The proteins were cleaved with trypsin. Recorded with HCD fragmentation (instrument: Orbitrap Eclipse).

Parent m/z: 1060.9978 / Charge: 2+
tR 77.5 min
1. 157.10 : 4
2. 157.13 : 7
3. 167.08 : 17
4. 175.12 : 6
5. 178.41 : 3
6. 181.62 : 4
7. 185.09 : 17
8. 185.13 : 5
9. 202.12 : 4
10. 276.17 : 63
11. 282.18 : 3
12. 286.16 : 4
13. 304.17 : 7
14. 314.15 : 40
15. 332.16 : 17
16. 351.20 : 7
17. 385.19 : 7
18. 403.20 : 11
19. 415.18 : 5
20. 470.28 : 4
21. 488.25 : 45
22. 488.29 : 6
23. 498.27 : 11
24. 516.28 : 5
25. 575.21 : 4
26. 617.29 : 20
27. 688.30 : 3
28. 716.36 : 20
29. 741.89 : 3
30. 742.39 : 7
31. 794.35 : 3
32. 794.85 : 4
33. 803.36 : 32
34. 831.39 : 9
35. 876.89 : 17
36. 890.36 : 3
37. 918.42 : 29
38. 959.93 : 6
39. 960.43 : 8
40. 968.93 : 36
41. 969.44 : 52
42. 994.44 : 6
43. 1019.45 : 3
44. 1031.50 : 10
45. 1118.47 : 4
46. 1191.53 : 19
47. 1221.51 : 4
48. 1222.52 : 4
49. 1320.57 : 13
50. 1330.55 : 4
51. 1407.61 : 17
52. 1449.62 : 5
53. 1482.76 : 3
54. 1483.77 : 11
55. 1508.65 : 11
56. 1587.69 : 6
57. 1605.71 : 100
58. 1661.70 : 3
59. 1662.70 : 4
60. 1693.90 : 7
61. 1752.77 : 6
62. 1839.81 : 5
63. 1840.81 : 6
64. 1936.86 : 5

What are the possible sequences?
1. ALPSFPTSEC(+57.02)ISDVEPDTR [99%]

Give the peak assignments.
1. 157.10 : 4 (int PS-CO)
2. 157.13 : 7 (a_2)
3. 167.08 : 17 (int PS-H2O)
4. 175.12 : 6 (y_1)
5. 178.41 : 3 (?)
6. 181.62 : 4 (?)
7. 185.09 : 17 (int PS)
8. 185.13 : 5 (b_2)
9. 202.12 : 4 (?)
10. 276.17 : 63 (y_2)
11. 282.18 : 3 (b_3)
12. 286.16 : 4 (?)
13. 304.17 : 7 (?)
14. 314.15 : 40 (int PSF-H2O)
15. 332.16 : 17 (int PSF)
16. 351.20 : 7 (b_4-H2O)
17. 385.19 : 7 (?)
18. 403.20 : 11 (?)
19. 415.18 : 5 (int PTSE)
20. 470.28 : 4 (?)
21. 488.25 : 45 (y_4)
22. 488.29 : 6 (a_5)
23. 498.27 : 11 (b_5-H2O)
24. 516.28 : 5 (b_5)
25. 575.21 : 4 (int PTSEC(+57.02))
26. 617.29 : 20 (y_5)
27. 688.30 : 3 (int PTSEC(+57.02)I)
28. 716.36 : 20 (y_6)
29. 741.89 : 3 (?)
30. 742.39 : 7 (?)
31. 794.35 : 3 (y_14-H2O²⁺)
32. 794.85 : 4 (y_14-H2O²⁺ iso1)
33. 803.36 : 32 (y_14²⁺)
34. 831.39 : 9 (y_7)
35. 876.89 : 17 (y_15²⁺)
36. 890.36 : 3 (?)
37. 918.42 : 29 (y_8)
38. 959.93 : 6 (y_17-H2O²⁺)
39. 960.43 : 8 (y_17-H2O²⁺ iso1)
40. 968.93 : 36 (y_17²⁺)
41. 969.44 : 52 (y_17²⁺ iso1)
42. 994.44 : 6 (?)
43. 1019.45 : 3 (?)
44. 1031.50 : 10 (y_9)
45. 1118.47 : 4 (?)
46. 1191.53 : 19 (y_10)
47. 1221.51 : 4 (?)
48. 1222.52 : 4 (?)
49. 1320.57 : 13 (y_11)
50. 1330.55 : 4 (?)
51. 1407.61 : 17 (y_12)
52. 1449.62 : 5 (?)
53. 1482.76 : 3 (?)
54. 1483.77 : 11 (?)
55. 1508.65 : 11 (y_13)
56. 1587.69 : 6 (y_14-H2O)
57. 1605.71 : 100 (y_14)
58. 1661.70 : 3 (?)
59. 1662.70 : 4 (?)
60. 1693.90 : 7 (?)
61. 1752.77 : 6 (y_15)
62. 1839.81 : 5 (y_16)
63. 1840.81 : 6 (y_16 iso1)
64. 1936.86 : 5 (y_17)